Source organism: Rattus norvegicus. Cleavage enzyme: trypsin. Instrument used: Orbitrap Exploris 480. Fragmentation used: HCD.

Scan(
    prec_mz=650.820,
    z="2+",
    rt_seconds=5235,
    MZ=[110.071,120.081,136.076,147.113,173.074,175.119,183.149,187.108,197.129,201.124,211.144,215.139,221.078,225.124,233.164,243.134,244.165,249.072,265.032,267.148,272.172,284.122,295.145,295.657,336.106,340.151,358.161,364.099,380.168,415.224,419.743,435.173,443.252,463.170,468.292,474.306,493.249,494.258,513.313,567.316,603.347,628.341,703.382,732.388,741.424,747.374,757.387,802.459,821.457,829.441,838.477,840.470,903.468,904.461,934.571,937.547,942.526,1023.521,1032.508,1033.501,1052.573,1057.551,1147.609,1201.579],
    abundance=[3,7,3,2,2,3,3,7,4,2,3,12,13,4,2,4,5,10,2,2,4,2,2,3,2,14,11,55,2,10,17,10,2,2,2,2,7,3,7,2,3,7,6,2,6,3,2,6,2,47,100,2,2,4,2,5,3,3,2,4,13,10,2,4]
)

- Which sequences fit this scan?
  1. VC(mmts)DVPLDQLPR (90%)

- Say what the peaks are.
  175.119 [y1 +R], 272.172 [y2 +P], 513.313 [y4 +QL], 628.341 [y5 +D], 741.424 [y6 +L], 838.477 [y7 +P], 419.743 [y7++], 937.547 [y8 +V], 1052.573 [y9 +D], 1201.579 [y10 +C(mmts)], 249.072 [b2 +VC(mmts)], 364.099 [b3 +D], 463.170 [b4 +V], 821.457 [y7-NH3], 221.078 [a2], 336.106 [a3], 435.173 [a4], 183.149 [internal PL-CO], 197.129 [internal VP], 211.144 [internal PL], 265.032 [internal C(mmts)D], 567.316 [internal PLDQL]
Likely also present: ELDLPEELVSR (2+), giving 243.134 [b2], 358.161 [b3], 474.306 [y4], 603.347 [y5], 732.388 [y6], 829.441 [y7], 942.526 [y8], 1057.551 [y9]